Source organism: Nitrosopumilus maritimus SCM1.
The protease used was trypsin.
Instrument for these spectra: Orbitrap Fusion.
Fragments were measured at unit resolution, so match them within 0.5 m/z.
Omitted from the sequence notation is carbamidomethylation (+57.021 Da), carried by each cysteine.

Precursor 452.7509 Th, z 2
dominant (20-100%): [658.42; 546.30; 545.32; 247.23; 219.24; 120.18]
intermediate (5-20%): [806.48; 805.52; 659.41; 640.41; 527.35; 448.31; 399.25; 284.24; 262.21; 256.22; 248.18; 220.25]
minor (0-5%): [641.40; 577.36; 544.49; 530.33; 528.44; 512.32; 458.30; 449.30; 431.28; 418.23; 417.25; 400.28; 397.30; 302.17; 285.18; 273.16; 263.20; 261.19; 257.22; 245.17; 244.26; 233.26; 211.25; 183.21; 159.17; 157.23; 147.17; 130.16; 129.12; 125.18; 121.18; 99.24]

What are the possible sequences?
VFIPWDK
P(correct): 99%
Alternative assignments: nothing close

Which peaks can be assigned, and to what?
147.17 (y1), 262.21 (y2), 448.31 (y3), 545.32 (y4), 273.16 (y4(2+)), 658.42 (y5), 805.52 (y6), 247.23 (b2), 129.12 (y1-H2O), 527.35 (y4-H2O), 640.41 (y5-H2O), 219.24 (a2), 120.18 (imm F), 159.17 (imm W), 449.30 (y3 isotope), 528.44 (y4-H2O isotope), 546.30 (y4 isotope), 659.41 (y5 isotope), 806.48 (y6 isotope)

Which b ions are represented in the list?
b2.

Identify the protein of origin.
Vinylacetyl-CoA Delta-isomerase (Nmar_0207, A9A1Y2), residues 268 to 274.